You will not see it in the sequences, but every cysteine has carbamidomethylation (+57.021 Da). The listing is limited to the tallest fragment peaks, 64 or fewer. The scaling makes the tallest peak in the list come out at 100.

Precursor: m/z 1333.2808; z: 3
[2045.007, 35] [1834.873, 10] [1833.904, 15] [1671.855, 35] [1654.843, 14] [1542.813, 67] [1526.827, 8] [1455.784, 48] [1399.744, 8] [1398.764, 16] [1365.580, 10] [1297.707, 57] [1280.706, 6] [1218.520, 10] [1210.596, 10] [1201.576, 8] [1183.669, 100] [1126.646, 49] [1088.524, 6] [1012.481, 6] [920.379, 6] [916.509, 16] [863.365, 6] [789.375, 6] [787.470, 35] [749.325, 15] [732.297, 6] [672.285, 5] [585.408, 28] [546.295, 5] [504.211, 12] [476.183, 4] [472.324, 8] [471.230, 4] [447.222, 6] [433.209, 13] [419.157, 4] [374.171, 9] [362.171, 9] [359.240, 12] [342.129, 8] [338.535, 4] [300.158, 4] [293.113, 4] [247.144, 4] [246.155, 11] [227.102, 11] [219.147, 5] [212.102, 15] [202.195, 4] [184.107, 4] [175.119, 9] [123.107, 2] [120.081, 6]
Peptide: FVDAIQDEWNM[+15.9949]VDPEFPNYESGTNGPLESDLLLAR (80%) / FVDAIQDEW[+15.9949]NMVDPEFPNYESGTNGPLESDLLLAR (10%)
Localization is not certain.
Fragment assignments under the best match: y(11) 1183.669 | y(15) 1542.813 | y(12) 1297.707 | y(10) 1126.646 | y(14) 1455.784 | y(7) 787.470 | y(16) 1671.855 | y(5) 585.408 | y(8) 916.509 | y(13) 1398.764 | int(PN) 212.102 | y(16)-NH3 1654.843 | b(4) 433.209 | y(3) 359.240 | int(PNYE) 504.211 | y(2) 246.155 | int(PE) 227.102 | b(11) 1365.580 | b(3) 362.171 | y(1) 175.119 | int(PEF) 374.171 | y(22)-NH3++ 1201.576 | int(DPE) 342.129 | y(4) 472.324 | Imm-F 120.081 | b(7) 789.375 | y(20)-NH3++ 1088.524 | b(5) 546.295 | a(2) 219.147 | int(NM[+15.9949]VD) 476.183 | int(DAI) 300.158 | b(2) 247.144 | int(YE) 293.113 | int(PN-CO) 184.107

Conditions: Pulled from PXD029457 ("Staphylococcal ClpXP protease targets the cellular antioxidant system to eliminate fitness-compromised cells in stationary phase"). Taxonomy: Staphylococcus aureus. Protease used: trypsin. Acquisition instrument: Orbitrap Fusion Lumos.